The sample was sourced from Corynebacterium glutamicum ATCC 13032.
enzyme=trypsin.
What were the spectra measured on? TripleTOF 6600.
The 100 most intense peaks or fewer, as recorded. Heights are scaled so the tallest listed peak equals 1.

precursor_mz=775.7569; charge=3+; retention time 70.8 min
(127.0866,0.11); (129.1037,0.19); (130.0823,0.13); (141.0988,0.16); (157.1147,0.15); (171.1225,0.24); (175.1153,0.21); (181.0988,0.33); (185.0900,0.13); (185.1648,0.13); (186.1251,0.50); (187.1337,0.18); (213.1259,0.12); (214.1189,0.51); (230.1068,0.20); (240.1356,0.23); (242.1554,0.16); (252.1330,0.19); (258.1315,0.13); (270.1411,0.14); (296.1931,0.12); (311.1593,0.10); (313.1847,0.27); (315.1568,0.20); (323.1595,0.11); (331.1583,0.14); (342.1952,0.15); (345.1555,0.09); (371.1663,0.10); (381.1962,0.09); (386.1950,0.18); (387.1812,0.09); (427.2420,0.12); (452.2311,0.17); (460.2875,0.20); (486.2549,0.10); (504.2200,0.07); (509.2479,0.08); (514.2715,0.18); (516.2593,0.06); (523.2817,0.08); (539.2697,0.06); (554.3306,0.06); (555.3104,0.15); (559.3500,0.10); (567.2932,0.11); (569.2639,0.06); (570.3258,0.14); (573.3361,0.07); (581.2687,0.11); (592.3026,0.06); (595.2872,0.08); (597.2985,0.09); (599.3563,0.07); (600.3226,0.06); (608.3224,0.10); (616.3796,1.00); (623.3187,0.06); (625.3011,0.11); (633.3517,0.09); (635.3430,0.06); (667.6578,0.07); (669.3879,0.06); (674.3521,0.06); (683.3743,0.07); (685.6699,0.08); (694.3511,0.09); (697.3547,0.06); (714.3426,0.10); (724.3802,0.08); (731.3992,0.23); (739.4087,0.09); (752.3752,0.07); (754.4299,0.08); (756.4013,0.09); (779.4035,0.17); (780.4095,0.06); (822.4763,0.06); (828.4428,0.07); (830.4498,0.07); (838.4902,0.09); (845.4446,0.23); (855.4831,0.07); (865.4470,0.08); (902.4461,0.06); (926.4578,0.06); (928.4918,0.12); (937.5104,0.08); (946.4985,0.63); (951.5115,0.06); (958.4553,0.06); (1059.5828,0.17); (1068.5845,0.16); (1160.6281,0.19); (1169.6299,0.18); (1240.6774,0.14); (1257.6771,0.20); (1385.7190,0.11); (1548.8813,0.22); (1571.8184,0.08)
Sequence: NVVLEKAWGAPTITNDGVTIAR (prob. 99%)
Mods: none; Molecular formula: C103H169N29O32; Theoretical neutral mass: 2324.2488 Da; Precursor mass error: +0.0 ppm; Intensity explained: 36%; From protein: Chaperonin GroEL 2 (groEL2, Q8NM64); Measured neutral mass: 2324.249 Da; Stretches of unproven order: N1-V2, L4-E5, K6-A7, G9-A10, T19-R22
Annotation: 186.1251 (a2), 214.1189 (b2), 313.1847 (b3), 460.2875 (y4), 555.3104 (b5), 559.3500 (y5), 599.3563 (y6-NH3), 616.3796 (y6), 731.3992 (y7), 845.4446 (y8), 928.4918 (y9-H2O), 946.4985 (y9), 1059.5828 (y10), 1068.5845 (b10), 1160.6281 (y11), 1240.6774 (y12-NH3), 1257.6771 (y12), 1385.7190 (y14), 1571.8184 (y15)